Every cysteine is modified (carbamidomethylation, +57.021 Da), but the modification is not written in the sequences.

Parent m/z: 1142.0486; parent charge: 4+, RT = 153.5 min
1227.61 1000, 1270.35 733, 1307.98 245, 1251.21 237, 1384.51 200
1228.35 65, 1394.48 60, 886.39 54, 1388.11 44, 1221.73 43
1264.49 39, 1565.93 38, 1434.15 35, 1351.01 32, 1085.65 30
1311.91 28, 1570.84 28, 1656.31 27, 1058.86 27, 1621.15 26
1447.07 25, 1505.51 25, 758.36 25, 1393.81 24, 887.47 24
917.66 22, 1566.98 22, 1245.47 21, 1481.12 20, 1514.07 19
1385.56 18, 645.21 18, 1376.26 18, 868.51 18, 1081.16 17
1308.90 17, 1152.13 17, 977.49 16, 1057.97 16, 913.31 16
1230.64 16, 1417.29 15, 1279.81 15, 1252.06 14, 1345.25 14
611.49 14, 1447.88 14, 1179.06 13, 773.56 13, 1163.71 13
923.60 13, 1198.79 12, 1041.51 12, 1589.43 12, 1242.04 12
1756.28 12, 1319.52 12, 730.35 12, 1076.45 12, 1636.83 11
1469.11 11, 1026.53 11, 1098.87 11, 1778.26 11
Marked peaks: 758.36 (b6), 886.39 (b8), 887.47 (b8 isotope), 1227.61 (y34+++ or a12), 1251.21 (y35+++), 1270.35 (y36+++ or y23-H2O++), 1307.98 (y37+++), 1384.51 (y25++), 1393.81 (y39+++), 1447.07 (y40+++), 1565.93 (y14), 1566.98 (y14 isotope), 1570.84 (y28++)
Proposed peptide: ILCEELGAPANSAVNCVPLEDFGGHHPDPNLTYAADLVETMK [90%]
Precursor error: +6.7 ppm
Backbone bonds with an ion: 9 of 41
Measured neutral mass: 4564.165 Da

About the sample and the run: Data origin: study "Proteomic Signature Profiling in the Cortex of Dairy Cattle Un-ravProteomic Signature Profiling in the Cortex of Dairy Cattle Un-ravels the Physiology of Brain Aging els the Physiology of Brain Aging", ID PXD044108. The sample material stems from Bos taurus. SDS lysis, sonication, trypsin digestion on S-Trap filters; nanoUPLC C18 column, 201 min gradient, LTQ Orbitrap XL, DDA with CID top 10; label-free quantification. Recorded for this sample: material: brain cortex; health: healthy; treatment: aged (16-24 years). Digestion was done with trypsin. Fragmentation by CID. Expect fragment mass errors of up to 0.5 m/z.